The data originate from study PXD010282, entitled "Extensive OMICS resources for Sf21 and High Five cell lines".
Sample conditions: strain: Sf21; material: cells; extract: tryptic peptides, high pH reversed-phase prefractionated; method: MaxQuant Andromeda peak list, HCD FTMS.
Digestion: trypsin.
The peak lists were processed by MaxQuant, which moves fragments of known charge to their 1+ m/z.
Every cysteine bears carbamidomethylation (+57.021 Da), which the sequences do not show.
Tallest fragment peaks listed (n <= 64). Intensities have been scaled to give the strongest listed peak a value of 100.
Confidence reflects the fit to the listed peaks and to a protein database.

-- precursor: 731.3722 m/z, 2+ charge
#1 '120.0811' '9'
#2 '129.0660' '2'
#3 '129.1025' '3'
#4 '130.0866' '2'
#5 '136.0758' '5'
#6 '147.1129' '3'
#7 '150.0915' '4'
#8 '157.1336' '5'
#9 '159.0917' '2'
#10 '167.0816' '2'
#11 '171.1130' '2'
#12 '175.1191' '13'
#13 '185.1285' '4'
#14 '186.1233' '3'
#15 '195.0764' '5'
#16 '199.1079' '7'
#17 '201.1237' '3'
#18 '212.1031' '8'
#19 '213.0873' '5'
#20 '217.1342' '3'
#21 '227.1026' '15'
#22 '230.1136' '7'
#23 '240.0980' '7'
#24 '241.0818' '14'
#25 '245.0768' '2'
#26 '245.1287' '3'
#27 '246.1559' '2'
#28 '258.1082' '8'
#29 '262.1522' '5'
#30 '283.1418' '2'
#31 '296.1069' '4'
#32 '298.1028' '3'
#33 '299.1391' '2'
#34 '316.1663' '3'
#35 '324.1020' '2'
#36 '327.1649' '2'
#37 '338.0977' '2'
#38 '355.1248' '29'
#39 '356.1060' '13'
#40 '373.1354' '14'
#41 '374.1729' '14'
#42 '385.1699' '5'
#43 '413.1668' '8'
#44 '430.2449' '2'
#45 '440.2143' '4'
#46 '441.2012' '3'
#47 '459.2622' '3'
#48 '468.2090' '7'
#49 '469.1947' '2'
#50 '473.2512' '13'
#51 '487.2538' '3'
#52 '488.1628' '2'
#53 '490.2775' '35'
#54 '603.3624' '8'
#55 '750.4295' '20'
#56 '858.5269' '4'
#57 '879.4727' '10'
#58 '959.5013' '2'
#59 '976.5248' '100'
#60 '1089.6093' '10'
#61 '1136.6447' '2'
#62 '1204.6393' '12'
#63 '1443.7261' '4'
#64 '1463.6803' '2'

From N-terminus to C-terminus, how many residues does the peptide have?
12 residues in total.

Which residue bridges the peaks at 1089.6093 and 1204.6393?
That is a gap of 115.0300, so it matches aspartate (D) (residue mass 115.0269).

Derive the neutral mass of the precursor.
Take the m/z, subtract 1.00728, multiply what remains by 2, and you get 1460.730 Da.

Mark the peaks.
175.1191 y1, 246.1559 y2, 490.2775 y4, 603.3624 y5, 750.4295 y6, 879.4727 y7, 976.5248 y8, 1089.6093 y9, 1204.6393 y10, 258.1082 b2, 373.1354 b3, 473.2512 y4-NH3, 959.5013 y8-NH3, 240.0980 b2-H2O, 241.0818 b2-NH3, 355.1248 b3-H2O, 356.1060 b3-NH3, 468.2090 b4-H2O, 469.1947 b4-NH3, 230.1136 a2, 199.1079 internal PE-CO, 217.1342 internal PF-CO, 227.1026 internal PE, 245.0768 internal ED, 245.1287 internal PF, 316.1663 internal PFA, 374.1729 internal PEF, 487.2538 internal LPEF, 120.0811 immonium F

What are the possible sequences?
QEDLPEFIPFAR
How sure: 0.99

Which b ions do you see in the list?
b2 and b3.